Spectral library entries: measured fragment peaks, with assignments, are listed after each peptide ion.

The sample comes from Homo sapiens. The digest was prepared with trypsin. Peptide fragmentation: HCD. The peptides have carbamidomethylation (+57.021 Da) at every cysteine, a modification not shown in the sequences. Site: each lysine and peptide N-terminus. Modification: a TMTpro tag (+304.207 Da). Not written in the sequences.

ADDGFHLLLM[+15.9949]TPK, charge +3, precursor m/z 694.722
110.0711 464 immonium H
120.0806 98 immonium F
136.0753 67
156.0757 16
159.0904 17
175.1184 43
217.1354 18
222.1563 14
227.7470 12
230.1712 188
232.1783 35
233.1806 79
301.1275 14
305.2149 153 cleaved tag
318.2099 25
323.2252 23
336.2207 100
376.2514 15 b1
386.2750 12
388.2881 68
391.2629 12
408.2581 25
418.3014 29
419.2580 243
451.3205 999 y1
458.2945 21
460.2314 17
460.7322 28
463.2693 23
466.2806 47
474.2301 107 b6^2
514.8359 20
522.3557 13
530.7701 33 b7^2
531.2748 35 b7^2 isotope
548.3729 157 y2
554.3255 290
562.3493 16
564.4045 177
574.3904 31
582.3202 603
587.8153 26
598.3887 29
606.3051 15 b3
631.4106 13 y3-18
649.4244 20 y3
663.3275 25 b4
667.4097 173
677.3759 12
677.4385 55
678.4500 57
690.4067 34
732.4578 21 y4-64
749.4891 15
782.3989 42 a5
809.4874 14
810.3939 144 b5
814.3891 13
814.8945 21
815.5060 29
837.4763 26
919.4573 12
978.5779 18
1006.5885 30
Confidence: high